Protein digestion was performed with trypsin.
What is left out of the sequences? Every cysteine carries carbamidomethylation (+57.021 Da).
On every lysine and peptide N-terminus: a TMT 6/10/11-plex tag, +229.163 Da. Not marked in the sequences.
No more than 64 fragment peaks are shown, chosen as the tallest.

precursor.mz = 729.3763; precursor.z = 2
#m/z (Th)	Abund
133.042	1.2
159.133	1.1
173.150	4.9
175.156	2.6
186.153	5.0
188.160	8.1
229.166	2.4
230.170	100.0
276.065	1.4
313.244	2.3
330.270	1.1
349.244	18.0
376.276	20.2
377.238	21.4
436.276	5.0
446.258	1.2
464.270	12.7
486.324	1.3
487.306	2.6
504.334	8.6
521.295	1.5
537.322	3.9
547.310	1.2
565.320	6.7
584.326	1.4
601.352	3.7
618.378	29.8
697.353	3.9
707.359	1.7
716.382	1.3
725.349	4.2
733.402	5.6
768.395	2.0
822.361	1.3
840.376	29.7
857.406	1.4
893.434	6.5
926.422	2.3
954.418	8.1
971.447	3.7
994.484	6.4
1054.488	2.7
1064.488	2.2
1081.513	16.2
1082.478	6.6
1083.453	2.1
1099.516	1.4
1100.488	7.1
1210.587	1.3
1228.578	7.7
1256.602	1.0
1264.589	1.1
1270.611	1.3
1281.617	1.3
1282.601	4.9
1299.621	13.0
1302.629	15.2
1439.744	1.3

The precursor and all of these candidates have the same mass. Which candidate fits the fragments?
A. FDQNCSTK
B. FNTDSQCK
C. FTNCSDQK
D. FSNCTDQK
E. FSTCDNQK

FSTCDNQK, listed as E.

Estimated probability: 99%
Peak labels: 376.276 (y1); 504.334 (y2); 618.378 (y3); 733.402 (y4); 893.434 (y5); 994.484 (y6); 1081.513 (y7); 377.238 (b1); 464.270 (b2); 565.320 (b3); 725.349 (b4); 840.376 (b5); 954.418 (b6); 1082.478 (b7); 486.324 (y2-H2O); 487.306 (y2-NH3); 601.352 (y3-NH3); 716.382 (y4-NH3); 1064.488 (y7-NH3); 446.258 (b2-H2O); 547.310 (b3-H2O); 822.361 (b5-H2O); 349.244 (a1); 436.276 (a2); 537.322 (a3); 697.353 (a4); 926.422 (a6); 1054.488 (a7); 276.065 (internal CD); 133.042 (imm(C(cam))); 230.170 (tag ion)